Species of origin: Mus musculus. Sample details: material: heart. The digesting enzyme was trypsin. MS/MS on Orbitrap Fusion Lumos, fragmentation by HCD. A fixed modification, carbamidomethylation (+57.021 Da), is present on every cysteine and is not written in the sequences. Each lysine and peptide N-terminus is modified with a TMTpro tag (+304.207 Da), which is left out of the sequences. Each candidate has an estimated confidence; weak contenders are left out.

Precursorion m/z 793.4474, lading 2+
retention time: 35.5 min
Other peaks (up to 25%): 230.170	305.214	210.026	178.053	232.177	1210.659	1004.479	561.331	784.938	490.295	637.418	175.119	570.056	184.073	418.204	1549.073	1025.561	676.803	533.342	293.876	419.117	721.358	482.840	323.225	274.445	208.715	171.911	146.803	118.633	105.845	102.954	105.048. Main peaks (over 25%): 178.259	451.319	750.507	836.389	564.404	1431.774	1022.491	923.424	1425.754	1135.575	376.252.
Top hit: ANACN[Deamidated]SVIK (confidence 0.99)
Mods: deamidation on N5; Share of listed intensity explained: 52%; Bond coverage: 8 of 8; Source protein: Sarcoplasmic/endoplasmic reticulum calcium ATPase 2 (Atp2a2, O55143); Protein positions: 468-476; Neutral mass: 1584.880 Da; Residues the ladder does not order: none
Fragment assignments:
y1 451.319
y2 564.404
y4 750.507
y6 1025.561
b1 376.252
b2 490.295
b3 561.331
b4 721.358
b5 836.389
b6 923.424
b7 1022.491
b8 1135.575
b7-H2O 1004.479
a3 533.342
precursor-NH3++ 784.938
whole tag 305.214